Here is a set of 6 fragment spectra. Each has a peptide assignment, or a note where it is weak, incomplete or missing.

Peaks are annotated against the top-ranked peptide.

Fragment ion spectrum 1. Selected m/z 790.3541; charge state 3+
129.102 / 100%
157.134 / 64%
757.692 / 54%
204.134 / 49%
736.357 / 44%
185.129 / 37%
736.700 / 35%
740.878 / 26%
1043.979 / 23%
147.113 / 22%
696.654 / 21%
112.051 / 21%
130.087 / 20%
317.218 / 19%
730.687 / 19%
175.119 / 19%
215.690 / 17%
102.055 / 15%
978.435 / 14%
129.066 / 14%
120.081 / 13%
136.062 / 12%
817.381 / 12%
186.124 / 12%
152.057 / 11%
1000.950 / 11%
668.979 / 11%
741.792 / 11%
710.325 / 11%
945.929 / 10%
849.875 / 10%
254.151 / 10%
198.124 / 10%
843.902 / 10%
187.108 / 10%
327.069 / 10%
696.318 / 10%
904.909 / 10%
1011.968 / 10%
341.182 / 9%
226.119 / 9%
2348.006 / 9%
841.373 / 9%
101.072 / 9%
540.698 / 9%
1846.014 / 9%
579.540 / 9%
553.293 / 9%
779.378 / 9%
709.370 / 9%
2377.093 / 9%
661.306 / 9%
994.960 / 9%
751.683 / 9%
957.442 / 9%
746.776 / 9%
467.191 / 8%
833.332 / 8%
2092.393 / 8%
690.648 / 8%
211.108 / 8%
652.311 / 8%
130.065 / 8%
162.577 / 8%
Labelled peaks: none
Best match: not identified

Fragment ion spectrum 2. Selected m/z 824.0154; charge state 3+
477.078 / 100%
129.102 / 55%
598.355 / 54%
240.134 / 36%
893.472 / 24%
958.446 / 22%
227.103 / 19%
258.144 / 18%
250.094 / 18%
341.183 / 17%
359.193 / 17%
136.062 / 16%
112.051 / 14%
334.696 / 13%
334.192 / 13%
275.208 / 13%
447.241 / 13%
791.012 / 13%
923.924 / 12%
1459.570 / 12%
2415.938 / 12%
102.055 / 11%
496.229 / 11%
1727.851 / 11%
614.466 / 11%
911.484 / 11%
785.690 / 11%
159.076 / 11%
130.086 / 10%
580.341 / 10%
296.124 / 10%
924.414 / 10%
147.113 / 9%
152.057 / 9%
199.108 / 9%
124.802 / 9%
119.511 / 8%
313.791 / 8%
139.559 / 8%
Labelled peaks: none
Best match: unknown

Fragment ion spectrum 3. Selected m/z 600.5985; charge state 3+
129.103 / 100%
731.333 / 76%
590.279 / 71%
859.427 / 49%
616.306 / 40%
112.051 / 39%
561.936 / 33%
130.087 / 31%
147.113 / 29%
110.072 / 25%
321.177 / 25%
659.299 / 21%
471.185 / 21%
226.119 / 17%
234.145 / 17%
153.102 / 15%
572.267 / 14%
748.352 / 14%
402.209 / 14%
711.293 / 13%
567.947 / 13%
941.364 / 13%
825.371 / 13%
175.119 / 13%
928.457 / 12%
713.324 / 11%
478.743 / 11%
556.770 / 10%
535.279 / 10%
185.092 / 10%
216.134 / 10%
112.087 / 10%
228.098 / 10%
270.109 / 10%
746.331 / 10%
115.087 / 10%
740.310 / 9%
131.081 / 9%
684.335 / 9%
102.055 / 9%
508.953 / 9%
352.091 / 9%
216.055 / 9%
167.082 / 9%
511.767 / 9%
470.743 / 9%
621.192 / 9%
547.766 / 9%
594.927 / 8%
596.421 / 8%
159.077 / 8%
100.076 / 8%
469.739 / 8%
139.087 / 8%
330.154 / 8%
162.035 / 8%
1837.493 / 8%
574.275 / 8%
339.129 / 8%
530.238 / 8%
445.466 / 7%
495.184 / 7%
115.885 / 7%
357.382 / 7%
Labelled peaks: 147.113 is y1 +K | 234.145 is y2 +S | 321.177 is y3 +S | 590.279 is y6 +PGD | 941.364 is y9 +PSS(+79.97) | 471.185 is y9²⁺ | 159.077 is b2 +GT | 402.209 is b4 +SR | 616.306 is b6 +VD | 731.333 is b7 +D | 859.427 is b8 +K | 478.743 is b9²⁺ +P | 740.310 is b14²⁺ | 129.103 is y1-H2O | 130.087 is y1-NH3 | 216.134 is y2-H2O | 572.267 is y6-H2O | 659.299 is y7-H3PO4 | 330.154 is y7-H3PO4²⁺ | 746.331 is y8-H3PO4 | 228.098 is b3-H2O | 713.324 is b7-H2O | 469.739 is b9-H2O²⁺ | 556.770 is b11-H3PO4²⁺ | 131.081 is a2 | 594.927 is prec-NH3³⁺ | 167.082 is PS-H2O internal | 185.092 is PS internal | 270.109 is PGD internal | 352.091 is PSS(+79.97) internal | 621.192 is PSS(+79.97)PGD internal | 112.087 is immonium R-NH3
Best match: GTSRVDDKPSS(+79.97)PGDSSK
Confidence: 95%
Precursor mass error: +0.1 ppm; Backbone bonds with an ion: 10 of 16; Organism: Homo sapiens; Stretches of unproven order: G1-T2, S3-R4, V5-D6, S10-S11, P12-D14

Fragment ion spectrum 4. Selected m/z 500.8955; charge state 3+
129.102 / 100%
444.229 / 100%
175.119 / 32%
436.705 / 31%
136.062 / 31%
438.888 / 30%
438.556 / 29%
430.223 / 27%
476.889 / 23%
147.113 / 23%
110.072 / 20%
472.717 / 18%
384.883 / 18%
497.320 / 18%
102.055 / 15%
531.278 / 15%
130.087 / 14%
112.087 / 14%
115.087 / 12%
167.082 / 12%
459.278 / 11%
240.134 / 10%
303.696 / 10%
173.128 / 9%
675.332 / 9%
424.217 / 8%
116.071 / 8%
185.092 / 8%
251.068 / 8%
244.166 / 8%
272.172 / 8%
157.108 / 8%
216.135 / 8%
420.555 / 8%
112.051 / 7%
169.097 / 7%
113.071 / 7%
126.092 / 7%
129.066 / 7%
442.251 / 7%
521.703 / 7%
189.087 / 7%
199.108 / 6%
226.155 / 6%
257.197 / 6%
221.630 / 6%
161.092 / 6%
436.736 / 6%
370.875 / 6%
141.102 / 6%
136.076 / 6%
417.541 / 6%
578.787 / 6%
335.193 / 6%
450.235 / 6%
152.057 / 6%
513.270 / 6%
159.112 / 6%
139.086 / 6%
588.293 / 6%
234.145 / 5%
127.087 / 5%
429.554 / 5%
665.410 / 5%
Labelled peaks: none
Best match: unidentified

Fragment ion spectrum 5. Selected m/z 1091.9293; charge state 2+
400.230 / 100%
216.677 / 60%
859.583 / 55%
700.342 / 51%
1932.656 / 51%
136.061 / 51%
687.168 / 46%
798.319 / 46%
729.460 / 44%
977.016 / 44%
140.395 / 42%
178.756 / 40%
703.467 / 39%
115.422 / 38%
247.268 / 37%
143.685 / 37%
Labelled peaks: none
Best match: no confident match

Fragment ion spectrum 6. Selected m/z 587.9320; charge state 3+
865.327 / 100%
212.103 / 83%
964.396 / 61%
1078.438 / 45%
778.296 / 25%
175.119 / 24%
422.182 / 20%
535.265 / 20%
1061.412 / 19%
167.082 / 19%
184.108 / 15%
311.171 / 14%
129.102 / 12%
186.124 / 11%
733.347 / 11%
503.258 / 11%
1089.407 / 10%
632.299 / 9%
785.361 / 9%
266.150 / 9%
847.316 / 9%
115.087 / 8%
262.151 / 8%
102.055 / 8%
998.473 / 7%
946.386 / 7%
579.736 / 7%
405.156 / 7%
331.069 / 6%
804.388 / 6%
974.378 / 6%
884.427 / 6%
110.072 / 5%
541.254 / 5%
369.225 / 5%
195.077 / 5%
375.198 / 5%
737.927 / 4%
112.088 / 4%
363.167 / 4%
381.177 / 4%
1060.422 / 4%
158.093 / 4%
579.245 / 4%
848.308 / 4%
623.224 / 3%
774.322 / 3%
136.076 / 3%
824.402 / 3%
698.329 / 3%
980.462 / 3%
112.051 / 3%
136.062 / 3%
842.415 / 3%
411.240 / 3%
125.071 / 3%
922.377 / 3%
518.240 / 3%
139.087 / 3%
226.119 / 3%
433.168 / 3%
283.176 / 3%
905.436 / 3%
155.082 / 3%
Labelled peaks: none
Best match: unidentified

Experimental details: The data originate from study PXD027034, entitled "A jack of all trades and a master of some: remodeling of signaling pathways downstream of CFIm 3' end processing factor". Species of origin: Homo sapiens. Analysis was carried out on Q Exactive HF.